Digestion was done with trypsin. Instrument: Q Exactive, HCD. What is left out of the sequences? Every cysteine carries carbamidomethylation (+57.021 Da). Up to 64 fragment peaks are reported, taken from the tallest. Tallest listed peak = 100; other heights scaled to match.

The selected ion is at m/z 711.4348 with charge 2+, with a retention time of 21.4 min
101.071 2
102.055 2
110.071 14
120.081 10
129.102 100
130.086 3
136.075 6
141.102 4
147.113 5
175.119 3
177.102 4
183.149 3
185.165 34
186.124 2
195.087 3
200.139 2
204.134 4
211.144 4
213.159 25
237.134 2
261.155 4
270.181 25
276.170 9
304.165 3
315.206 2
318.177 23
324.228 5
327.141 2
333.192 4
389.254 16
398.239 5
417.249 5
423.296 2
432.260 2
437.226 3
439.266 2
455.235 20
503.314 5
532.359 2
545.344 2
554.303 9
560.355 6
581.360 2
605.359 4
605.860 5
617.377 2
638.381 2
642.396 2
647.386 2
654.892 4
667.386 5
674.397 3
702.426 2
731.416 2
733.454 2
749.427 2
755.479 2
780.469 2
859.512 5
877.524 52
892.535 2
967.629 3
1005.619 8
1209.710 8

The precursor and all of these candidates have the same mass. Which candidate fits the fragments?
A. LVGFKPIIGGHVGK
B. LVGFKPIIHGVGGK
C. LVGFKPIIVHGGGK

Choice C, LVGFKPIIVHGGGK.

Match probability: 0.99
Peaks accounted for: imm H at 110.071, imm F at 120.081, y1-H2O at 129.102, y1-NH3 at 130.086, y1 at 147.113, internal PI-CO at 183.149, a2 at 185.165, y2-H2O at 186.124, internal HG at 195.087, y2 at 204.134, internal PI at 211.144, b2 at 213.159, internal VH at 237.134, y3 at 261.155, b3 at 270.181, internal FK at 276.170, internal VGF at 304.165, y4 at 318.177, internal PII at 324.228, internal GFK at 333.192, a4 at 389.254, b4 at 417.249, internal PIIV at 423.296, internal VGFK at 432.260, y9++ at 439.266, y5 at 455.235, y10++ at 503.314, b5 at 545.344, y6 at 554.303, internal PIIVH at 560.355, b11++ at 581.360, y12++ at 605.359, y12++ M+1 at 605.860, internal PIIVHG at 617.377, b13++ at 638.381, b6 at 642.396, y13++ at 654.892, y7 at 667.386, parent-H2O++ at 702.426, b7 at 755.479, y8 at 780.469, y9 at 877.524, b9 at 967.629, y10 at 1005.619, y12 at 1209.710